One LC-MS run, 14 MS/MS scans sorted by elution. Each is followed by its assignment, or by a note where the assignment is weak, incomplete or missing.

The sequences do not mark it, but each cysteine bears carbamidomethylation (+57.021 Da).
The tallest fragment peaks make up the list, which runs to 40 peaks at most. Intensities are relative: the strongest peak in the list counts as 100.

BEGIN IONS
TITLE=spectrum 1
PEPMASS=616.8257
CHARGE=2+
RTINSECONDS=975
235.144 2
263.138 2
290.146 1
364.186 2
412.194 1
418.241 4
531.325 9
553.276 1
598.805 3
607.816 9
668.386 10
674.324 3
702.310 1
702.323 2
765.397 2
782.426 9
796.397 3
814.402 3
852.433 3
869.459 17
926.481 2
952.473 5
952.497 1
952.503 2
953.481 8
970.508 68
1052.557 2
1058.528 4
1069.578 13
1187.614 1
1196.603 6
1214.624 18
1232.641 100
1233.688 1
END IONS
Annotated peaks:
ion	m/z
y2	290.146
y3	418.241
y4	531.325
y5	668.386
y6	782.426
y7	869.459
y8	970.508
y9	1069.578
b2	263.138
b3	364.186
b6	702.323
b9	1058.528
y6-NH3	765.397
y7-NH3	852.433
y8-H2O	952.497
y8-NH3	953.481
y9-NH3	1052.557
b8-NH3	926.481
a2	235.144
a6	674.324
p-H2O^2	607.816
p	1232.641
Likeliest peptide: YVTSNHLKDR (confident, 99%)
Matched intensity: 86%; Species: Chryseobacterium nematophagum; Stretches of unproven order: none

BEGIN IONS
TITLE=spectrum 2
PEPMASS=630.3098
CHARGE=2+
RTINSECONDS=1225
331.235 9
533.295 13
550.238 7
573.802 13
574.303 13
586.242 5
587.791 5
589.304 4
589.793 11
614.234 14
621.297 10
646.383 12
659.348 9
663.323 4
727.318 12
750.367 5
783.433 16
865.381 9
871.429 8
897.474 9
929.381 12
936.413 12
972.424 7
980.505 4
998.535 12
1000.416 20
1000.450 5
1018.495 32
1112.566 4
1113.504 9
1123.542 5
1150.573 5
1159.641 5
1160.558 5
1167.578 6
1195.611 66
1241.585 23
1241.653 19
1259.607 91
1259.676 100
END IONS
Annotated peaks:
ion	m/z
y3	331.235
y5	533.295
y6	646.383
y7	783.433
y8	897.474
y9	998.535
y10	1112.566
b5	614.234
b6	727.318
b8	929.381
b9	1000.416
b10	1113.504
y9-H2O	980.505
b5-CH4SO	550.238
b6-CH4SO	663.323
b8-CH4SO	865.381
b9-CH4SO	936.413
a5	586.242
a9	972.424
p-H2O^2	621.297
p	1259.607
Likeliest peptide: M[Oxidation]NTNHISDAIK (confident, 99%)
Matched intensity: 46%; Species: Chryseobacterium nematophagum; Stretches of unproven order: S7-D8

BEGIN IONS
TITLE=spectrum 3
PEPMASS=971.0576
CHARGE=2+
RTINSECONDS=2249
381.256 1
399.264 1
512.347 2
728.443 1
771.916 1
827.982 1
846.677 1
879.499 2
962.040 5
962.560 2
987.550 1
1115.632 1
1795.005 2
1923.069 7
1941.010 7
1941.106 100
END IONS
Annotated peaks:
ion	m/z
y9	987.550
y10	1115.632
y14^2	771.916
b4	399.264
b5	512.347
b17	1795.005
b4-H2O	381.256
p-H2O^2	962.040
p-NH3^2	962.560
p	1941.106
Likeliest peptide: AITILAENKDKLDALANK (probable, 90%)
Matched intensity: 86%; Species: Chryseobacterium nematophagum; Stretches of unproven order: A1-I4, A6-N8, D10-N17

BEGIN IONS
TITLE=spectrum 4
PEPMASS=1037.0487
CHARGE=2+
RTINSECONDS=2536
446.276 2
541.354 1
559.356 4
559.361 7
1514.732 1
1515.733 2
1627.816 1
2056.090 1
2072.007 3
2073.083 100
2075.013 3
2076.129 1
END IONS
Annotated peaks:
ion	m/z
y13	1514.732
y14	1627.816
b4	446.276
b5	559.361
b5-H2O	541.354
p	2073.083
y13+i	1515.733
Likeliest peptide: IGFKIPETCITNNPEIAR (possible, 60%); none of these (possible, 40%)

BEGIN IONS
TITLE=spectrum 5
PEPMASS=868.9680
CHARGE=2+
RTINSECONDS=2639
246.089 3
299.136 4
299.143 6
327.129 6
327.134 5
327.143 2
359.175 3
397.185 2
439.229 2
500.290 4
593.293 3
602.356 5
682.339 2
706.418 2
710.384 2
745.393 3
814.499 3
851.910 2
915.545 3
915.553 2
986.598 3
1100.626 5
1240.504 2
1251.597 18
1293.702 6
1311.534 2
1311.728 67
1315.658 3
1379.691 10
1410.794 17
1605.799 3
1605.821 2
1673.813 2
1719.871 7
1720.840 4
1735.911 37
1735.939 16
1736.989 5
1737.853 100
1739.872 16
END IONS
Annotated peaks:
ion	m/z
y6	602.356
y8	814.499
y9	915.553
y10	986.598
y11	1100.626
y13	1311.728
y14	1410.794
b2	327.134
y13-H2O	1293.702
a2	299.136
internal-PNNA	397.185
Likeliest peptide: YYVPNNATLVVAGDIK (probable, 90%)
Matched intensity: 31%; Stretches of unproven order: P4-N5, L9-V10, V11-K16

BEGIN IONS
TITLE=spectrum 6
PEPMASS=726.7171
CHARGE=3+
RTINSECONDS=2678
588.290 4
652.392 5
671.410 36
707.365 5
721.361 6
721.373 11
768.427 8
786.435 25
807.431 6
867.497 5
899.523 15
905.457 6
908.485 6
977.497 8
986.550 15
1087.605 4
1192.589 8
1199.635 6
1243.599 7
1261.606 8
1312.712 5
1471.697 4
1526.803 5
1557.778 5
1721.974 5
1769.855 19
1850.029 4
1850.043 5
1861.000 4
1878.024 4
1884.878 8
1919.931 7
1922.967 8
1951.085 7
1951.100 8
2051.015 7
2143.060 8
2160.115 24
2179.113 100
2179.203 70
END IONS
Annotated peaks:
ion	m/z
y6	671.410
y7	786.435
y8	899.523
y9	986.550
y10	1087.605
y18	1878.024
b9	977.497
b11	1192.589
y7-H2O	768.427
y18-NH3	1861.000
b11-NH3^2	588.290
b12-H2O	1261.606
Likeliest peptide: NWLAHNLGANTSLDPNTLVK (probable, 90%)
Matched intensity: 28%; Stretches of unproven order: N1-W2, L3-A9, P15-K20
Looks chimeric with: DLTGAGLKEAKDIVDGAPAPIK, charge 3, m/z 727.07; its peaks: y9 867.497, b12 1199.635, b13 1312.712, b15 1526.803, y17 1721.974, y19 1850.043, y20 1951.085

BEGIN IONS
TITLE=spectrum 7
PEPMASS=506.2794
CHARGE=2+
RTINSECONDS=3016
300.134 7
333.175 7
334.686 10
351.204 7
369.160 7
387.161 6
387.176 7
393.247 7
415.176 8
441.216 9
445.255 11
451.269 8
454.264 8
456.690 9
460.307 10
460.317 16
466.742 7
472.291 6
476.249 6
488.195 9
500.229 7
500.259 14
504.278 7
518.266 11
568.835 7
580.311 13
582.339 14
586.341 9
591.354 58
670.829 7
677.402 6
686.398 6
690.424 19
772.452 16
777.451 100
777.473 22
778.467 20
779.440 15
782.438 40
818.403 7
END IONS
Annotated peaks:
ion	m/z
y4	460.317
y5	591.354
y6	690.424
y7	777.451
Likeliest peptide: SFSVMSLIK (confident, 99%)
Matched intensity: 34%; Stretches of unproven order: S1-F2, S6-K9

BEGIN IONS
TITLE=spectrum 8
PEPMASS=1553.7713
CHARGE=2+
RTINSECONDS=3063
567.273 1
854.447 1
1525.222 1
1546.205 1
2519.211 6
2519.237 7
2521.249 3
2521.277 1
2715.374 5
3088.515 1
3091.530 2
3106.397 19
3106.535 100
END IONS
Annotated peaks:
ion	m/z
y5	567.273
y26	2519.237
y28	2715.374
p	3106.535
Likeliest peptide: DYLPVPQSSTGNGAIVSNPLGNASSIYGAEK (possible, 60%); none of these (possible, 40%)

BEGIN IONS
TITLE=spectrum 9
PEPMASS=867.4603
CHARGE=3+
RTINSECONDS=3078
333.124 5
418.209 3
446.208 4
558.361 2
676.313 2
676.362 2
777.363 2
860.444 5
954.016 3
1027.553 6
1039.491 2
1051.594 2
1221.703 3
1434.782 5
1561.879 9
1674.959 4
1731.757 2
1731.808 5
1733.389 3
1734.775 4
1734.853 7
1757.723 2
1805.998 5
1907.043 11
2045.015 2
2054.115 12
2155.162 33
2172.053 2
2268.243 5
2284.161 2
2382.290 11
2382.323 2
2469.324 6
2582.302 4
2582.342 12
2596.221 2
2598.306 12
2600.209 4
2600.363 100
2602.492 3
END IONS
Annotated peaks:
ion	m/z
y6	558.361
y11	1051.594
y13	1221.703
y16	1561.879
y17	1674.959
y18	1805.998
y19	1907.043
y19^2	954.016
y20	2054.115
y20^2	1027.553
y21	2155.162
y22	2268.243
y23	2382.290
y24	2469.324
b3	333.124
b4	446.208
b9	1039.491
b22	2284.161
b6-H2O	676.313
b7-H2O	777.363
a4	418.209
p	2600.363
Likeliest peptide: MSNITFTMIKPDAVADGHIGAILGK (confident, 99%)
Matched intensity: 75%; Species: Chryseobacterium nematophagum; Stretches of unproven order: K10-D12, A13-V14, A15-I19, G20-I22, L23-K25

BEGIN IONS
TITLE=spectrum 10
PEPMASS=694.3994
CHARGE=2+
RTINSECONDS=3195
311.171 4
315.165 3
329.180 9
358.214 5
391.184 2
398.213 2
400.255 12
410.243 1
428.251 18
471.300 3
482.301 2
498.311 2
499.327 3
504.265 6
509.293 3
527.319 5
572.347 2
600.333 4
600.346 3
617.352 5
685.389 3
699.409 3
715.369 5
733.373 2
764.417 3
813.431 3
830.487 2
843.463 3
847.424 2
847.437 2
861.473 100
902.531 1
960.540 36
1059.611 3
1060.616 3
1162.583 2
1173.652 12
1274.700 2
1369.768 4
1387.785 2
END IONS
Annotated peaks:
ion	m/z
y3	391.184
y4	504.265
y5	617.352
y6	764.417
y7	861.473
y8	960.540
y9	1059.611
y10	1173.652
y11	1274.700
b3	329.180
b4	428.251
b5	527.319
y7-H2O	843.463
b3-H2O	311.171
b4-H2O	410.243
a4	400.255
a5	499.327
p-H2O^2	685.389
p	1387.785
internal-TNV	315.165
internal-PFL	358.214
internal-PFLL	471.300
internal-PFLLED	715.369
y9+i	1060.616
Likeliest peptide: LTNVVPFLLEDK (confident, 99%)
Matched intensity: 87%; Stretches of unproven order: E10-K12

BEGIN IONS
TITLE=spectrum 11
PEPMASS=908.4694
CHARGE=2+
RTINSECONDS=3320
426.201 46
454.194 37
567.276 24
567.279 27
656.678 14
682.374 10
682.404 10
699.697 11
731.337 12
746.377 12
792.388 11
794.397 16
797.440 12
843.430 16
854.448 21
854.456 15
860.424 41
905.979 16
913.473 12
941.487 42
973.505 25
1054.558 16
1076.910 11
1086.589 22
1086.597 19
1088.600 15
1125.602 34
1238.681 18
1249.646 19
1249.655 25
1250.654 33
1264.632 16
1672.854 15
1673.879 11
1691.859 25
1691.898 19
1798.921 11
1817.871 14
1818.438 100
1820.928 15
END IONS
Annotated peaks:
ion	m/z
y7	860.424
y8	973.505
y9	1086.589
y10	1249.655
b4	454.194
b5	567.276
b7	843.430
a4	426.201
y10+i	1250.654
Likeliest peptide: [Gln->pyro-Glu]-QDNILYLIDVNNKDR (probable, 90%)
Matched intensity: 31%; Species: Chryseobacterium nematophagum; Stretches of unproven order: Q1-I4, D9-R15

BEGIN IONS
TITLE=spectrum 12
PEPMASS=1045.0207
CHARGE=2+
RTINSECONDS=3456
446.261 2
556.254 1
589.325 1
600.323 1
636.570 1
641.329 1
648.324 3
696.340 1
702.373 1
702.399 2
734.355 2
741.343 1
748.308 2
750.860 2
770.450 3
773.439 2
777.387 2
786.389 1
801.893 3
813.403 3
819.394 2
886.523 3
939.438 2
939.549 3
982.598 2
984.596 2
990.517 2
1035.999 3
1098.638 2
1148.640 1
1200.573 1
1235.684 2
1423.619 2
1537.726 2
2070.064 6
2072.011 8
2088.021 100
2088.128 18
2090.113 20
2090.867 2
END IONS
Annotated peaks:
ion	m/z
y5	589.325
y6	702.399
y7	773.439
y8	886.523
y10	1148.640
y11	1235.684
p-H2O^2	1035.999
Likeliest peptide: YGGAGM[Oxidation]DSVSYVLAIEEIAK (probable, 90%)
Matched intensity: 6%; Stretches of unproven order: Y1-V9, Y11-V12, E16-K20

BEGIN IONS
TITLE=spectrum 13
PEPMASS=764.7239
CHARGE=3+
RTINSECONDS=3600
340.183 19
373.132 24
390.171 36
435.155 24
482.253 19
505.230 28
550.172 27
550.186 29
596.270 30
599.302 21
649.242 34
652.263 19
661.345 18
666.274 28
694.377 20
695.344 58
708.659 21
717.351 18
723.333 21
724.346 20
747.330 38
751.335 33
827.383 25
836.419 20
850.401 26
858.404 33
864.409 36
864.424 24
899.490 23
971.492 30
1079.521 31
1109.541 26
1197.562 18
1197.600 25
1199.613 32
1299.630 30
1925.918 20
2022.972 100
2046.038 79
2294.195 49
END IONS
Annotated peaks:
ion	m/z
y5	695.344
y6	858.404
y7	971.492
y9	1197.600
y9^2	599.302
y15	1925.918
y16	2022.972
internal-PTSFY	596.270
Likeliest peptide: VGLPTSFYVMPELYYTHFK (probable, 90%)
Matched intensity: 26%; Stretches of unproven order: V1-L3, T5-M10, P11-E12, Y15-K19

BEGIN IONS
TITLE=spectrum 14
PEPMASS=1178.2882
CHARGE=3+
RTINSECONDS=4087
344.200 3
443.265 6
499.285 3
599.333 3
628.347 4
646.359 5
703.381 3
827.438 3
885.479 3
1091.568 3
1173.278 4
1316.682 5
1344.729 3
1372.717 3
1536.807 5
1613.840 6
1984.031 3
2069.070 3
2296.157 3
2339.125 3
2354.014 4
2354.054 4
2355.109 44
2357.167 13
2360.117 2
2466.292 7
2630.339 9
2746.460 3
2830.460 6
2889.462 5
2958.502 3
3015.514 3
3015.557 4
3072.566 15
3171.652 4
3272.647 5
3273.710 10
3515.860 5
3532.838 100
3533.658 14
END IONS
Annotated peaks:
ion	m/z
y12^2	599.333
y13	1344.729
y16	1613.840
y20	2069.070
y25	2630.339
y27	2830.460
y29	2958.502
y30	3015.557
y31	3072.566
y31^2	1536.807
y32	3171.652
y33	3272.647
y33^3	1091.568
b7	646.359
b8	703.381
b3-H2O	344.200
b4-H2O	443.265
b7-H2O	628.347
b10-H2O	885.479
p	3532.838
Likeliest peptide: FITVGGAGSLYIGEVQLVDGPDFPSEIKPGATAAR (probable, 90%)
Matched intensity: 58%; Stretches of unproven order: F1-I2, S9-L10, Y11-V15, Q16-D19, G20-D22, P24-R35

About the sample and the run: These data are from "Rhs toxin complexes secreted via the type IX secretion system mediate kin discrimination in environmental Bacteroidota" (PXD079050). Material from Chryseobacterium nematophagum was analysed. Sample conditions: material: culture supernatant (secreted proteins); time: overnight culture; extract: TCA precipitation. The sample was digested using trypsin. What were the spectra measured on? timsTOF HT.